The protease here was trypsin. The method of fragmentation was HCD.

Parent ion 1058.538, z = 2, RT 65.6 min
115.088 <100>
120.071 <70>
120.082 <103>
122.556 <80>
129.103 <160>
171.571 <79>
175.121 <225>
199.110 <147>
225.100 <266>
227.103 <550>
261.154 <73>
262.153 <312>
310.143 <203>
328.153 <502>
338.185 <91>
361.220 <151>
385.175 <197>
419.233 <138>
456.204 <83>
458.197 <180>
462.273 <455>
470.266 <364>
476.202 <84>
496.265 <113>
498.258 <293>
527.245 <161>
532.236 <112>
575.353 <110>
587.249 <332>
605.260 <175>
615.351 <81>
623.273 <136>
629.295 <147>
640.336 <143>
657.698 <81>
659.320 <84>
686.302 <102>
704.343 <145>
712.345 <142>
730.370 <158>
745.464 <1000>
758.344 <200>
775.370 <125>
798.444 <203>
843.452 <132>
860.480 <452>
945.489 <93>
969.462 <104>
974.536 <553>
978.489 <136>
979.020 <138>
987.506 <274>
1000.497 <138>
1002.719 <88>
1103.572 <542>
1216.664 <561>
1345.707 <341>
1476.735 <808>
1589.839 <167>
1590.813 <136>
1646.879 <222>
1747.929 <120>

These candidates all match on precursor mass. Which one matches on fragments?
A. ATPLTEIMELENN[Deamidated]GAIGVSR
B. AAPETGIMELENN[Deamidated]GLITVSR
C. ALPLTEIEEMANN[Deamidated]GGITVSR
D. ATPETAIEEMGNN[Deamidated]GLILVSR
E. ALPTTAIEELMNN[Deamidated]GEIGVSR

Answer: B

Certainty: 0.98
Peak labels: [(175.121, "y1"), (262.153, "y2"), (361.220, "y3"), (462.273, "y4"), (575.353, "y5"), (745.464, "y7"), (860.480, "y8"), (974.536, "y9"), (1103.572, "y10"), (1216.664, "y11"), (1345.707, "y12"), (1476.735, "y13"), (1589.839, "y14"), (1646.879, "y15"), (1747.929, "y16"), (987.506, "y18²⁺"), (527.245, "b6"), (640.336, "b7"), (843.452, "y8-NH3"), (730.370, "y13-NH3²⁺"), (978.489, "y18-H2O²⁺"), (115.088, "a2"), (199.110, "int PE-CO"), (227.103, "int PE"), (310.143, "int PET-H2O"), (328.153, "int PET"), (385.175, "int PETG"), (498.258, "int PETGI")]